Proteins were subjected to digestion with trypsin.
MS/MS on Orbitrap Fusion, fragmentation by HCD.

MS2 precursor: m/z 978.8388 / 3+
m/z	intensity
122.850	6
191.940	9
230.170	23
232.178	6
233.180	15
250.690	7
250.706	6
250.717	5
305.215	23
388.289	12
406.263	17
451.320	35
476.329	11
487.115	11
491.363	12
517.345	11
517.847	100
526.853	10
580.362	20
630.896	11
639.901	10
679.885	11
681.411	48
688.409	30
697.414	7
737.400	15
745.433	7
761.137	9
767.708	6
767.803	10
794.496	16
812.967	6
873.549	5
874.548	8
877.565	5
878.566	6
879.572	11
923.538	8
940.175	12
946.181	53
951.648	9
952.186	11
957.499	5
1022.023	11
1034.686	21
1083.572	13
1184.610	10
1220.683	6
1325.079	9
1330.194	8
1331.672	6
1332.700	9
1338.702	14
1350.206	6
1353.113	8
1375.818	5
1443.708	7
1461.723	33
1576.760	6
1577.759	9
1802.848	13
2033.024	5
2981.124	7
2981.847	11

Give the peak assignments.
y(1) +K(+304.21) = 451.320 | y(2) +E = 580.362 | y(3) +T = 681.411 | y(4) +I = 794.496 | y(5) +E = 923.538 | y(6) +C(+57.02) = 1083.572 | y(7) +T = 1184.610 | y(10) +GGY = 1461.723 | y(11) +D = 1576.760 | y(13) +PE = 1802.848 | b(1) +(+304.21)-T = 406.263 | b(3) +IK(+304.21) = 951.648 | b(3)++ = 476.329 | b(6)++ +T(+79.97)PE = 679.885 | b(7)++ +D = 737.400 | y(10)-H2O = 1443.708 | b(4)-H3PO4 = 1034.686 | b(4)-H3PO4++ = 517.847 | b(6)-H3PO4++ = 630.896 | b(7)-H3PO4 = 1375.818 | b(7)-H3PO4++ = 688.409 | b(9)-H3PO4++ = 745.433 | b(12)-H3PO4++ = 957.499 | b(13)-H3PO4++ = 1022.023 | precursor-H3PO4+++ = 946.181 | whole tag = 305.215 | y(11) isotope = 1577.759

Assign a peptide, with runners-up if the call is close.
(+304.21)-TIK(+304.21)T(+79.97)PEDGGYTC(+57.02)EITEK(+304.21) (99%)

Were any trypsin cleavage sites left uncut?
The count is 1, after K3.

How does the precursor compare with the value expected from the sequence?
Error in ppm: +1.0 (calculated m/z 978.8378).